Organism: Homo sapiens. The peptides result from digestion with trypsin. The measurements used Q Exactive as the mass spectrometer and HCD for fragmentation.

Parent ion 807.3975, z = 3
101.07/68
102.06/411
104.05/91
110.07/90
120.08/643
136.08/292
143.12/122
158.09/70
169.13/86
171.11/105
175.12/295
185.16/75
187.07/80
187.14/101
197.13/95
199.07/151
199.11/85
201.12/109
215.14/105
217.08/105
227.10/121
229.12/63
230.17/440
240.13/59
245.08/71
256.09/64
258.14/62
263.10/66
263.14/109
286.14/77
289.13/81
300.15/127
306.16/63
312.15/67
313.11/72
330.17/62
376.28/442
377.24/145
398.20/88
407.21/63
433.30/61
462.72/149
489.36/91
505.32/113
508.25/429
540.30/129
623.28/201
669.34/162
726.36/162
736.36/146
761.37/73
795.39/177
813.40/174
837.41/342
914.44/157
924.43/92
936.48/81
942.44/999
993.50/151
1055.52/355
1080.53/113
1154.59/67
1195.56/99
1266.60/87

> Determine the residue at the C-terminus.
Arginine, i.e. R.

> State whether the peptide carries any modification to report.
Yes, it has a TMT 6/10/11-plex tag on the N-terminus.

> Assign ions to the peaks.
175.12 [y1 +R]; 306.16 [y2 +M]; 407.21 [y3 +T]; 508.25 [y4 +T]; 623.28 [y5 +D]; 736.36 [y6 +I]; 837.41 [y7 +T]; 936.48 [y8 +V]; 993.50 [y9 +G]; 1080.53 [y10 +S]; 1195.56 [y11 +D]; 1266.60 [y12 +A]; 377.24 [b1 +[TMT6plex]-F]; 540.30 [b2 +Y]; 669.34 [b3 +E]; 726.36 [b4 +G]; 813.40 [b5 +S]; 942.44 [b6 +E]; 1055.52 [b7 +L]; 1154.59 [b8 +V]; 158.09 [y1-NH3]; 289.13 [y2-NH3]; 795.39 [b5-H2O]; 924.43 [b6-H2O]; 914.44 [a6]; 143.12 [int VA-CO]; 171.11 [int VA]; 187.07 [int EG]; 187.14 [int TI-CO]; 197.13 [int TI-H2O]; 199.07 [int SE-H2O]; 201.12 [int VT]; 215.14 [int TI]; 217.08 [int SE]; 229.12 [int ID]; 240.13 [int GVT-H2O]; 258.14 [int GVT]; 286.14 [int VAD]; 312.15 [int SEL-H2O]; 330.17 [int SEL]; 102.06 [imm(E)]; 104.05 [imm(M)]; 120.08 [imm(F)]; 136.08 [imm(Y)]; 230.17 [whole tag]

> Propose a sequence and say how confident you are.
1. [TMT6plex]-FYEGSELVADSGVTIDTTMR 99%

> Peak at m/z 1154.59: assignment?
It is b8 at m/z 1154.59: the first 8 residues (FYEGSELV), charge 1+.